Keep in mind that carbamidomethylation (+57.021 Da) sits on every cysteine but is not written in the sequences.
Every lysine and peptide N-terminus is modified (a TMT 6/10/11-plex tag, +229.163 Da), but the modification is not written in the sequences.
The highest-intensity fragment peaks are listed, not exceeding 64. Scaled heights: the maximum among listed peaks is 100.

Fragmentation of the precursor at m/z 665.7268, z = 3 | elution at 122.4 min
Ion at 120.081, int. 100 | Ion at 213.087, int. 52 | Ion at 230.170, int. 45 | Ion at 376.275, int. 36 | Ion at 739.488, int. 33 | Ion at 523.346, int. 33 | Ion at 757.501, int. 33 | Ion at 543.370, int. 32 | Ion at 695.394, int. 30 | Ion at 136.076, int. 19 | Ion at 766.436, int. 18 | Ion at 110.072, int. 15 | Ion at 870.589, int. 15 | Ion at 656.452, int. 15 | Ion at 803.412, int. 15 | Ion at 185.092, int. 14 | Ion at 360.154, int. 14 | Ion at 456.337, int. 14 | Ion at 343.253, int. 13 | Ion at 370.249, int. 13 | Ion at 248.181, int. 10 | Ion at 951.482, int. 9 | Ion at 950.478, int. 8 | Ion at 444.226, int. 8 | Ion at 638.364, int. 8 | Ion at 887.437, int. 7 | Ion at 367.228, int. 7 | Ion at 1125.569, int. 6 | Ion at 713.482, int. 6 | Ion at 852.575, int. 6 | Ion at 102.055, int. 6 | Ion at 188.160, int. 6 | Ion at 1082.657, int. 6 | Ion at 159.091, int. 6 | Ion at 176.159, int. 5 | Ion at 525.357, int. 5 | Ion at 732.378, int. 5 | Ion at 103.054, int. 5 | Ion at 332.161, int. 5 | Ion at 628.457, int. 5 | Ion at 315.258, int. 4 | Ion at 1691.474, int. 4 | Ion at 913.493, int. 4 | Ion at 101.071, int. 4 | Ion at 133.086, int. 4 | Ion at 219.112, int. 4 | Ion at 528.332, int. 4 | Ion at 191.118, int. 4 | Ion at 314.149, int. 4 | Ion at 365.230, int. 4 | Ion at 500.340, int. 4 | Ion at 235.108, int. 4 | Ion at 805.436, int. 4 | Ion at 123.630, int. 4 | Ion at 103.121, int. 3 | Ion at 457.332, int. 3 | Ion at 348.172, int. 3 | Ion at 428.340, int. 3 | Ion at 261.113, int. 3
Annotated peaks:
  376.275 y1 +K
  523.346 y2 +F
  638.364 y3 +D
  695.394 y4 +G
  766.436 y5 +A
  913.493 y6 +F
  1125.569 y8 +PD
  343.253 b1 +L
  456.337 b2 +L
  543.370 b3 +S
  656.452 b4 +I
  757.501 b5 +T
  870.589 b6 +L
  1082.657 b8 +PD
  525.357 b3-H2O
  739.488 b5-H2O
  852.575 b6-H2O
  315.258 a1
  428.340 a2
  628.457 a4
  185.092 PD-CO internal
  191.118 FA-CO internal
  213.087 PD internal
  219.112 FA internal
  360.154 PDF internal
  120.081 imm F
  230.170 tag ion
Top candidate: LLSITLPDFAGDFK (firm)
Mods: only the fixed ones
Molecular formula: C89[13C]8H153N17[15N]2O25
Calculated monoisotopic mass: 1994.1494 Da
Error: +4.6 ppm
Matched intensity: 73%
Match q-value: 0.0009
Protein match: Lipopolysaccharide-binding protein (LBP, A0A8C0T6S1)
Organism: Canis lupus
Observed mass: 1994.159 Da

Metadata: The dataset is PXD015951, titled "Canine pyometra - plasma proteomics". organism=Canis lupus familiaris. Recorded for this sample: material: blood plasma. Proteolysis: trypsin. The instrument used was Q Exactive Plus.